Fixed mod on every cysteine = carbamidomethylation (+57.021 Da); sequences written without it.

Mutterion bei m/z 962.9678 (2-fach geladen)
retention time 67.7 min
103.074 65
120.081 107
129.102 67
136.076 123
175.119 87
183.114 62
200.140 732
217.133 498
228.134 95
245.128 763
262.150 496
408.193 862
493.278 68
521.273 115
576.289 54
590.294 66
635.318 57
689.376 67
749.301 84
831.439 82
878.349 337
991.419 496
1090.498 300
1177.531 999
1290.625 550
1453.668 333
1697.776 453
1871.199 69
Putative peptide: NIPFYISVLEENEDSR (confidence 99%)
Molecular formula: C85H129N21O30
Mass error: -0.2 ppm
Matched intensity: 86%
Cleavages seen: 10 of 15
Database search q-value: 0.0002
Taxon: Homo sapiens
Observed mass: 1923.921 Da
Residues whose order the peaks leave open: N1-I2, P3-F4, E11-D14
Matched peaks:
* 120.081 = Imm-F
* 136.076 = Imm-Y
* 175.119 = y1
* 200.140 = a2
* 228.134 = b2
* 245.128 = y2-NH3
* 262.150 = y2
* 408.193 = int PFY
* 521.273 = int IPFY
* 635.318 = b5
* 749.301 = y6
* 878.349 = y7
* 991.419 = y8
* 1090.498 = y9
* 1177.531 = y10
* 1290.625 = y11
* 1453.668 = y12
* 1697.776 = y14

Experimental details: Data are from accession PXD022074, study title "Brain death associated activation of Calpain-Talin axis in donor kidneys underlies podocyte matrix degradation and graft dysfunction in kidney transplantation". Organism(s): Homo sapiens. Experimental condition: run type: fraction series; material: kidney cortex biopsy, pooled; fraction: gel slice 16. Proteolysis was carried out with trypsin. Data acquired on Q Exactive HF.